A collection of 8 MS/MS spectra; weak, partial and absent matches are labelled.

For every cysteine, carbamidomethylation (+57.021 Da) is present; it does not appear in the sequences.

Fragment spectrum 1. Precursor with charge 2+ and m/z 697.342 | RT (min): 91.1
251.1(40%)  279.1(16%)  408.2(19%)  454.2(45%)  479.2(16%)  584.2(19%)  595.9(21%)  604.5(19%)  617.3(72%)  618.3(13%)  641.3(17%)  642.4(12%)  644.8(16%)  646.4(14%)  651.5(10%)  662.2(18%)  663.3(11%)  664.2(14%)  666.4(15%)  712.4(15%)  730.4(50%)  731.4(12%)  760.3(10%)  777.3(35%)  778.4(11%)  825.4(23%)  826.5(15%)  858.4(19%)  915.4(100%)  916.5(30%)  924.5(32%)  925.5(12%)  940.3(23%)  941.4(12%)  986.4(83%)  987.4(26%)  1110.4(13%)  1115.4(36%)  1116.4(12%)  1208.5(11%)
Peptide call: DYEAGQLYGLEK(+8), probability 99%
Explained intensity: 73%
Backbone bonds with an ion: 8 of 11
Taxon: Homo sapiens
Peak assignments: a2 at 251.1; b2 at 279.1; b3 at 408.2; y4 at 454.2; b4 at 479.2; y5 at 617.3; y5 13C at 618.3; b6 at 664.2; y6-H2O at 712.4; y6 at 730.4; y6 13C at 731.4; b7-NH3 at 760.3; b7 at 777.3; b7 13C at 778.4; y7 at 858.4; y8 at 915.4; y8 13C at 916.5; b8 at 940.3; b8 13C at 941.4; y9 at 986.4; y9 13C at 987.4; b10 at 1110.4; y10 at 1115.4; y10 13C at 1116.4

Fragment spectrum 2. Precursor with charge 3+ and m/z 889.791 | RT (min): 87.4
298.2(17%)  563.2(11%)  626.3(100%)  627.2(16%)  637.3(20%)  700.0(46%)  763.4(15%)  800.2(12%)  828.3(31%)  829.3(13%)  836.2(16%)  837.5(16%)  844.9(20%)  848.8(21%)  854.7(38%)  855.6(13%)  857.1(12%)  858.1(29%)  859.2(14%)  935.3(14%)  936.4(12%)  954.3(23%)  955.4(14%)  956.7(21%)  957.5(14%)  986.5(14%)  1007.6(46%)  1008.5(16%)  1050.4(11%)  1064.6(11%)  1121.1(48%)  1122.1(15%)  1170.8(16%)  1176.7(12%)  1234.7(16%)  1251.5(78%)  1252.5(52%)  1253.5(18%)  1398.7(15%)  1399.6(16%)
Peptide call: QAQVNLTVVDK(+8)PDPPAGTPCASDIR(+10), probability 99%
Explained intensity: 68%
Backbone bonds with an ion: 11 of 24
Taxon: Homo sapiens
Peak assignments: y2 at 298.2; y12++ at 626.3; b6-NH3 at 637.3; b13-H2O++ at 700.0; y15++ at 800.2; y7 at 828.3; y7 13C at 829.3; b8-NH3 at 837.5; b8 at 854.7; b8 13C at 855.6; y16++ at 858.1; y9 at 986.5; y19++ at 1007.6; b10-H2O at 1050.4; y21++ at 1121.1; y22++ at 1170.8; b23-H2O++ or a11 at 1176.7; y23++ at 1234.7; y12 at 1251.5; y12 13C at 1252.5; b13-H2O at 1398.7

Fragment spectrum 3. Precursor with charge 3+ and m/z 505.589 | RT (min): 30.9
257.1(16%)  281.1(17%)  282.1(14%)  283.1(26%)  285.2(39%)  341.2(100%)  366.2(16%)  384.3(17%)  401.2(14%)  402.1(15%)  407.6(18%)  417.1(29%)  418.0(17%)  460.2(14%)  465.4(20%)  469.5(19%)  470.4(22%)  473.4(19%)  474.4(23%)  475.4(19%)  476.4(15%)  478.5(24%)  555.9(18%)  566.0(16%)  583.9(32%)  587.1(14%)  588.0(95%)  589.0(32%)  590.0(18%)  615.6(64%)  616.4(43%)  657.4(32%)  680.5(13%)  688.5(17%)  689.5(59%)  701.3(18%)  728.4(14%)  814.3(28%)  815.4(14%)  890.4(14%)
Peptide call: HFVGM(ox)LPEK(+4)DCR(+6), probability 99%
Explained intensity: 46%
Backbone bonds with an ion: 5 of 11
Taxon: Homo sapiens
Peak assignments: a2 at 257.1; b2 at 285.2; y2 at 341.2; b3-H2O at 366.2; b3 at 384.3; y6++ at 407.6; b10++ at 588.0; y10++ at 615.6; y11++ at 689.5; b6 at 701.3; y6 at 814.3; y6 13C at 815.4

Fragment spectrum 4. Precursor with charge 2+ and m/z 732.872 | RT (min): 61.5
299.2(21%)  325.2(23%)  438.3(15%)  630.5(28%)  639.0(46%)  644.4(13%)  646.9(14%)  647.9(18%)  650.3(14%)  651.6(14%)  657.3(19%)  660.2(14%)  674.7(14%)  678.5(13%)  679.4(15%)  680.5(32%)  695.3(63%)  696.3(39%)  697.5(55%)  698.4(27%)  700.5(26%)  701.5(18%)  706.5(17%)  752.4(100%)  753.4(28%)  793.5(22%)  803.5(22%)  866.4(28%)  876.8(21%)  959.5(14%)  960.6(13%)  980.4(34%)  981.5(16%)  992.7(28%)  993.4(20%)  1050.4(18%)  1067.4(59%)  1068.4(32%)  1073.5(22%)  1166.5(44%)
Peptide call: GIQVSNNGPCLGSR(+6), probability 99%
Explained intensity: 46%
Backbone bonds with an ion: 9 of 13
Taxon: Homo sapiens
Peak assignments: b3 at 299.2; y3 at 325.2; y4 at 438.3; y12-H2O++ at 639.0; y12++ at 647.9; y6 at 695.3; y7 at 752.4; y8 at 866.4; y9 at 980.4; y9 13C at 981.5; y10 at 1067.4; y10 13C at 1068.4; y11 at 1166.5

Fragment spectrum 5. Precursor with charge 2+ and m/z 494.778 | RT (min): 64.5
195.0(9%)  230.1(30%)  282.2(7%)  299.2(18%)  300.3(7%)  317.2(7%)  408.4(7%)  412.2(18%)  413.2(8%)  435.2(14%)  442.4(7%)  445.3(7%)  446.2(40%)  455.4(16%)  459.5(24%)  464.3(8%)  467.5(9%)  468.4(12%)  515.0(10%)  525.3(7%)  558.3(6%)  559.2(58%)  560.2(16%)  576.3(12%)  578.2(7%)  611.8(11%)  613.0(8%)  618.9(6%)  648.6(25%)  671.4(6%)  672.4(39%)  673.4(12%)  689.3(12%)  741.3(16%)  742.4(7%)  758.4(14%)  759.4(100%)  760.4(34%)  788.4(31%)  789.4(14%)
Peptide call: TQSILFNR(+10), probability 99%
Explained intensity: 53%
Backbone bonds with an ion: 5 of 7
Taxon: Homo sapiens
Peak assignments: b2 at 230.1; y2-NH3 at 282.2; y2 at 299.2; b3 at 317.2; b4-H2O at 412.2; y3 at 446.2; b5-H2O at 525.3; y4 at 559.2; y4 13C at 560.2; y5 at 672.4; y6 at 759.4; y6 13C at 760.4

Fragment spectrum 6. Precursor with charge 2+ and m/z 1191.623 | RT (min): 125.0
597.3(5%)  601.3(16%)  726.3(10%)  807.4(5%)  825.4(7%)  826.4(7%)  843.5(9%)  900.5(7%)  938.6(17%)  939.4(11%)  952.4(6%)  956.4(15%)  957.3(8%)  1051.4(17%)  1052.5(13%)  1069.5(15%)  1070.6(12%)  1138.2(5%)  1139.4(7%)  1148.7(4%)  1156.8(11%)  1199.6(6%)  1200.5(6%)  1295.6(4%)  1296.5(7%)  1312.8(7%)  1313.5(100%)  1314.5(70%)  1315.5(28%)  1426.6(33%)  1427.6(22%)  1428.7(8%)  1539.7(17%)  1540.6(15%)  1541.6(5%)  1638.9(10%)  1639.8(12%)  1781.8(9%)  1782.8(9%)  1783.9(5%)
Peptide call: SDVLETVVLINPSDEAVSTEVR(+10), probability 90%
Explained intensity: 82%
Backbone bonds with an ion: 7 of 21
Taxon: Homo sapiens
Peak assignments: y5 at 601.3; b7-H2O at 726.3; b8-H2O at 825.4; b8-NH3 at 826.4; b8 at 843.5; y8 at 900.5; b9-H2O at 938.6; b9-H2O 13C at 939.4; b9 at 956.4; b9 13C at 957.3; b10-H2O at 1051.4; b10-H2O 13C at 1052.5; b10 at 1069.5; b10 13C at 1070.6; y11 at 1199.6; y12-H2O at 1295.6; y12-NH3 at 1296.5; y12 at 1313.5; y12 13C at 1314.5; y13 at 1426.6; y13 13C at 1427.6; y14 at 1539.7; y14 13C at 1540.6; y15 at 1638.9; y15 13C at 1639.8; b17 at 1781.8; b17 13C at 1782.8

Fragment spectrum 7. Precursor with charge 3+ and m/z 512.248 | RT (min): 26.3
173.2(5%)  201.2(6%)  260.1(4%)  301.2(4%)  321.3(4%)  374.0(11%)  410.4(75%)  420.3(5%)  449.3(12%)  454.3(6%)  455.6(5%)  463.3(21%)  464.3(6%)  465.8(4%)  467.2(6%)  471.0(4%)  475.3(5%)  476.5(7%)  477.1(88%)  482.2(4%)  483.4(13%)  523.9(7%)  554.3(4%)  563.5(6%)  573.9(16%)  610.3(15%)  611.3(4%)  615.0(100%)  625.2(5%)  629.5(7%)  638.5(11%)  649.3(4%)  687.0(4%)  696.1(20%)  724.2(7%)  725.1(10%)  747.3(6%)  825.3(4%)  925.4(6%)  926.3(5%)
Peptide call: SGDEVHYHVTAGPR(+10), probability 99%
Explained intensity: 40%
Backbone bonds with an ion: 8 of 13
Taxon: Homo sapiens
Peak assignments: b3 at 260.1; y7++ at 374.0; y4 at 410.4; b8++ at 463.3; y13+++ at 483.4; b10++ at 563.5; y10++ at 573.9; y6 at 610.3; y6 13C at 611.3; b6 at 625.2; y11++ at 638.5; y12++ at 696.1; y7 at 747.3; b8 at 925.4

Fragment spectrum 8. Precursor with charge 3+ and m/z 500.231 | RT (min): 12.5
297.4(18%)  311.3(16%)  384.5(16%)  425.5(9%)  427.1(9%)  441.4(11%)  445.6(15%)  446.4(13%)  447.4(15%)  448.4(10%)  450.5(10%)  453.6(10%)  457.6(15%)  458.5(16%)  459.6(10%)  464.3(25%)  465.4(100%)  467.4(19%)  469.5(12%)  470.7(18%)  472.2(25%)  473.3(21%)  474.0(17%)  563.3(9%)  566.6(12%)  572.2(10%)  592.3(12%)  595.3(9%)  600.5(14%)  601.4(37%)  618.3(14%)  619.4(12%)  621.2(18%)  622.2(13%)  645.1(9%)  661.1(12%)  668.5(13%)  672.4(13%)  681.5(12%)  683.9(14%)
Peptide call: HCADHFLNSEHK(+4), probability 30%
Peak assignments: b5++ at 311.3; b7++ at 441.4; y10++ at 601.4; y5 at 618.3; b5 at 621.2; y11++ at 681.5

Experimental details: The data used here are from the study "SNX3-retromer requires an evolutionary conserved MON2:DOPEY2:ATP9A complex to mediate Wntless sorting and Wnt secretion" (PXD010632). Organism: Homo sapiens. Sample conditions: strain: RPE-1; material: cell lysate; extract: GFP nanotrap immunoprecipitation; silac channels: GFP (light), GFP-SNX3 (medium), GFP-SNX12 (heavy). For digestion, trypsin was used. Acquisition details: instrument LTQ Orbitrap Velos, fragmentation CID. Fragment tolerance: 0.5 m/z.